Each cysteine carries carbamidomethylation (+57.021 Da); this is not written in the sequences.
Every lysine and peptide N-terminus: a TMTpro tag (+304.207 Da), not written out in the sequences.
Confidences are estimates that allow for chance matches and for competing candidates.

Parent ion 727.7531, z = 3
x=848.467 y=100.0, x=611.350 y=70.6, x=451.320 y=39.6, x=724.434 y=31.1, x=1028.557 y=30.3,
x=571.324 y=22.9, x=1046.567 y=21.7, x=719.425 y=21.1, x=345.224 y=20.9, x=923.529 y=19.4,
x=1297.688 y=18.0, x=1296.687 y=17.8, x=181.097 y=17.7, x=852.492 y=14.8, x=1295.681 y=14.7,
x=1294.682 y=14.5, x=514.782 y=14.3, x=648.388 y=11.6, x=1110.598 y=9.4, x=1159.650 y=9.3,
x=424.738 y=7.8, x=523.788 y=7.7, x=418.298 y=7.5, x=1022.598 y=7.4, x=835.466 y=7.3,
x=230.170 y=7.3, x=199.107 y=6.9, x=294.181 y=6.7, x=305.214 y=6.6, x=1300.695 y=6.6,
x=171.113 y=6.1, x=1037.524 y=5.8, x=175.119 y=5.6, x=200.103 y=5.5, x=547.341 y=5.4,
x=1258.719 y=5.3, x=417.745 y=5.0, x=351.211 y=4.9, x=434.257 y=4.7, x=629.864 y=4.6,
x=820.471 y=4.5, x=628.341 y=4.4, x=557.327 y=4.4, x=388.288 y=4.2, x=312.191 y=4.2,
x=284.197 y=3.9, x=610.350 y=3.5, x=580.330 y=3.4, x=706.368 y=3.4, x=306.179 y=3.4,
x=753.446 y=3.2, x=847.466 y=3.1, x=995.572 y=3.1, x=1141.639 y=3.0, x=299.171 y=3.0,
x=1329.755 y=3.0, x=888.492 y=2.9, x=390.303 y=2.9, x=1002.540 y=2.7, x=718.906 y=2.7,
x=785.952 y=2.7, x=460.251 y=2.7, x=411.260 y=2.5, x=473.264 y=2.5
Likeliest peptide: ELTAEPTIVAQLCK (99%)
Molecular formula: C84[13C]14H167N19[15N]4O29S; Monoisotopic mass: 2180.2372 Da; Precursor mass error: +0.1 ppm; Explained intensity: 66%; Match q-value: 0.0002; Protein's organism: Homo sapiens; Measured neutral mass: 2180.237 Da; Order not shown by the fragments: P6-T7
Ion assignments: internal VA 171.113 | internal PT-H2O 181.097 | internal PT 199.107 | internal AQ 200.103 | internal IVA 284.197 | internal PTI-H2O 294.181 | internal VAQ 299.171 | tag ion 305.214 | y(2)²⁺ 306.179 | internal PTI 312.191 | internal PTIV 411.260 | b(1) 434.257 | y(1) 451.320 | b(2) 547.341 | y(8)-NH3²⁺ 610.350 | y(2) 611.350 | b(3) 648.388 | b(4) 719.425 | y(3) 724.434 | a(5) 820.471 | y(4)-NH3 835.466 | b(5) 848.467 | y(4) 852.492 | y(5) 923.529 | y(6) 1022.598 | b(7)-H2O 1028.557 | b(7) 1046.567 | b(8)-H2O 1141.639 | b(8) 1159.650 | b(9) 1258.719 | b(10) 1329.755

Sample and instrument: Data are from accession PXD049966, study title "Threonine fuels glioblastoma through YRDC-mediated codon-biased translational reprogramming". organism=Homo sapiens. Conditions of this sample: strain: GSC456; material: glioblastoma stem cells; health: glioblastoma; fraction: 04. Digested with trypsin. Data were collected with HCD fragmentation on Orbitrap Fusion Lumos.